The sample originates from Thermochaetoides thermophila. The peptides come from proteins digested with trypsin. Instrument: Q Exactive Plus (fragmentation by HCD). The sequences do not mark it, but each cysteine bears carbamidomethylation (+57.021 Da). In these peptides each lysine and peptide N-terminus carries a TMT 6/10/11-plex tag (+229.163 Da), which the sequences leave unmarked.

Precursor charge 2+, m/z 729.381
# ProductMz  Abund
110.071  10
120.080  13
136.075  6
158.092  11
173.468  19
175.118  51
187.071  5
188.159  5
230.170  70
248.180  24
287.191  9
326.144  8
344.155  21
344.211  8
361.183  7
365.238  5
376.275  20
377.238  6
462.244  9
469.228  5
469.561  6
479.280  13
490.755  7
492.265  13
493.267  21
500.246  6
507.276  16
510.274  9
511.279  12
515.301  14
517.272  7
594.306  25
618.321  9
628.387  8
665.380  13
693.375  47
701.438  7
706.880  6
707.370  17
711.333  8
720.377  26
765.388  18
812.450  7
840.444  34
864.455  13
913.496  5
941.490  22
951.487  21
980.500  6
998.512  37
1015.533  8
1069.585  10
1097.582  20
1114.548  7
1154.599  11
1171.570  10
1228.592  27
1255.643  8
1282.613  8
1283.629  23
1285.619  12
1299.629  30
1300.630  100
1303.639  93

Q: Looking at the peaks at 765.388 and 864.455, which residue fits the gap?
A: Peak-to-peak difference 99.067; matches valine (V), residue mass 99.068.

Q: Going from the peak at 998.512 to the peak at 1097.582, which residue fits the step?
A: Measured gap 99.070 versus residue mass 99.068: a match to valine (V).

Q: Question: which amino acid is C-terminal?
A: Arginine [R].

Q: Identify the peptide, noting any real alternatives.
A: GGYSVFTGVGER
Probability: 0.99

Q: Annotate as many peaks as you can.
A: 120.080: Imm-F; 136.075: Imm-Y; 158.092: y1-NH3; 175.118: y1; 187.071: internal-GE; 230.170: tag ion; 287.191: b1; 344.155: y3-NH3; 344.211: b2; 361.183: y3; 479.280: a3; 500.246: y5-NH3; 507.276: b3; 517.272: y5; 594.306: b4; 618.321: y6; 665.380: a5; 693.375: b5; 720.377: parent-H2O 2+; 765.388: y7; 812.450: a6; 840.444: b6; 864.455: y8; 913.496: a7; 941.490: b7; 951.487: y9; 980.500: b8-H2O; 998.512: b8; 1069.585: a9; 1097.582: b9; 1114.548: y10; 1154.599: b10; 1171.570: y11

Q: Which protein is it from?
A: ATP synthase subunit beta (CTHT_0006240, G0RYC9, Chaetomium thermophilum), residues 221 to 232.